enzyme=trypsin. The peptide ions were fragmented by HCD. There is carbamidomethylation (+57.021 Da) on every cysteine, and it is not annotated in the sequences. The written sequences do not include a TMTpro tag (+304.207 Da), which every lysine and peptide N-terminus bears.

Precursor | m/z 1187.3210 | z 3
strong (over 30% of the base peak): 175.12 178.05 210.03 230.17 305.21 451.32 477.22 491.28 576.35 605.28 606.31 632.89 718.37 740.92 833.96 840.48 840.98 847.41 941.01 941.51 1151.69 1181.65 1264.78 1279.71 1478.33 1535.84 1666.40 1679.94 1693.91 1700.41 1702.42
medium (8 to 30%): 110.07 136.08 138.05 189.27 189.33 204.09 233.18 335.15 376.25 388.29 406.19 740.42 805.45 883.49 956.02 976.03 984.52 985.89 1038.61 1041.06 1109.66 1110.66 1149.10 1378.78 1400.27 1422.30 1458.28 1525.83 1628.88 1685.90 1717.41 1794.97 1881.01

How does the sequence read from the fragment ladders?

The neutral mass of the precursor (m/z 1187.3210, 3+) is 3558.941 Da.

Beginning at water plus a proton (19.018), read the y ions from the C-terminus:
y1 175.12: +156.10 = R
y2 335.15: +160.03 = C(+57.02)
y3 406.19: +71.04 = A
y4 477.22: +71.03 = A
y5 605.28: +128.06 = Q
y6 718.37: +113.09 = L/I
y7 847.41: +129.04 = E
y8 1279.71: +432.30 = K(+304.21)
y9 1378.78: +99.07 = V
y 1679.94: +301.16 = a stretch that the mass alone does not identify
y 1794.97: +115.03 = D
Last y -> MH+ (whole peptide): 1764.98 = a stretch that the mass alone does not identify

The b ions, taken from the N-terminus, build up from a proton (1.007):
b1 376.25: +375.24 = A with the terminal +304.21
b2 491.28: +115.03 = D
b3 606.31: +115.03 = D
b4 1038.61: +432.30 = K(+304.21)
b5 1151.69: +113.08 = L/I
b6 1264.78: +113.09 = L/I
b 1881.01: +616.23 = a stretch that the mass alone does not identify

Between the cleavages of b 1264.78 and y 1794.97, by the precursor mass: 501.21 = a stretch that the mass alone does not identify

Partial sequence: ADDKLL(501.21 Da)D(301.16 Da)VKELQAACR. Read L as L or I.

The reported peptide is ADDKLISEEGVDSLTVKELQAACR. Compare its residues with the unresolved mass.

501.21 Da is SEEGV, whose residues add up to 501.207.
301.16 Da is SLT, whose residues add up to 301.164.
Calculated mass 3558.938 Da; observed 3558.941 Da.

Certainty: 99%
Ion assignments: 175.12 (y1), 305.21 (intact tag), 335.15 (y2), 376.25 (b1), 406.19 (y3), 477.22 (y4), 491.28 (b2), 576.35 (b5 2+), 605.28 (y5), 606.31 (b3), 632.89 (b6 2+), 718.37 (y6), 740.42 (y10 2+), 740.92 (b8 2+), 805.45 (b9 2+), 833.96 (b10 2+), 840.48 (y12 2+), 840.98 (y12 2+ isotope), 847.41 (y7), 883.49 (b11 2+), 941.01 (b12 2+), 941.51 (b12 2+ isotope), 976.03 (y15 2+), 984.52 (b13 2+), 1038.61 (b4), 1041.06 (b14 2+), 1151.69 (b5), 1181.65 (precursor-NH3 3+), 1264.78 (b6), 1279.71 (y8), 1378.78 (y9), 1478.33 (b19 2+), 1679.94 (y12), 1794.97 (y13), 1881.01 (b12)